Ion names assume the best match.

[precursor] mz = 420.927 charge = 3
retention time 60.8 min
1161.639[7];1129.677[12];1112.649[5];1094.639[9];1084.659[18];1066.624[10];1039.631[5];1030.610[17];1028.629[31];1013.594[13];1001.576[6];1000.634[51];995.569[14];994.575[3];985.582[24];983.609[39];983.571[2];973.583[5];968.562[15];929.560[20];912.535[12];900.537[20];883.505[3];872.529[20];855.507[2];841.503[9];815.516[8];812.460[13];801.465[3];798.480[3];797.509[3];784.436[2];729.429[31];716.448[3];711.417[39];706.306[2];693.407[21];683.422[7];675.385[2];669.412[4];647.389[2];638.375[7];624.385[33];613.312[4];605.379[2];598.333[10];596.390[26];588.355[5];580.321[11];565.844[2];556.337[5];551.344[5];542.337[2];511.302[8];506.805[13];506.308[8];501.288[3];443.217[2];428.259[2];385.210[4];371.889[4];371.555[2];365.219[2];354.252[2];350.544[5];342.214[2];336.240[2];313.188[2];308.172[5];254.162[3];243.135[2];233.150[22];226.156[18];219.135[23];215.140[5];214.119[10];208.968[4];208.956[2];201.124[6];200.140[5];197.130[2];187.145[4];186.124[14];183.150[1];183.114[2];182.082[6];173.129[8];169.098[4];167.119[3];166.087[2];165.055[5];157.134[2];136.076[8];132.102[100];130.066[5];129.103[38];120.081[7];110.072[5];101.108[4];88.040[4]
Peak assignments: {"y1": 132.102, "y2": 233.150, "b2": 226.156, "b3": 354.252, "b5": 588.355, "b6": 716.448, "b7": 815.516, "b8": 929.560, "b9": 1028.629, "b10": 1129.677, "y2-H2O": 215.140, "b3-H2O": 336.240, "b7-H2O": 797.509, "b8-NH3": 912.535, "b9-NH3²⁺": 506.308, "b10-NH3": 1112.649, "b10-H2O²⁺": 556.337, "a1": 101.108, "a9": 1000.634, "PKS internal": 313.188, "KVN internal": 342.214, "immonium F": 120.081}
Match: KPKSFKVNVTL
Conf.: near certain, 99%
Also possible: nothing close
Formula: C59H101N15O15
Matched intensity: 32%
Cleavages seen: 8 of 10
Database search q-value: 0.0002
Source protein: Cytochrome P450 1B1 (CYP1B1, Q16678)

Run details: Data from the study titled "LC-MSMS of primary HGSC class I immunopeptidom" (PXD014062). The sample was obtained from Homo sapiens. Recorded for this sample: material: ovarian tumor tissue; clinical group: high-grade serous ovarian carcinoma; extract: MHC class I immunoprecipitated peptides (W6/32). The experiment did not involve protease digestion of the sample. Recorded on Q Exactive HF.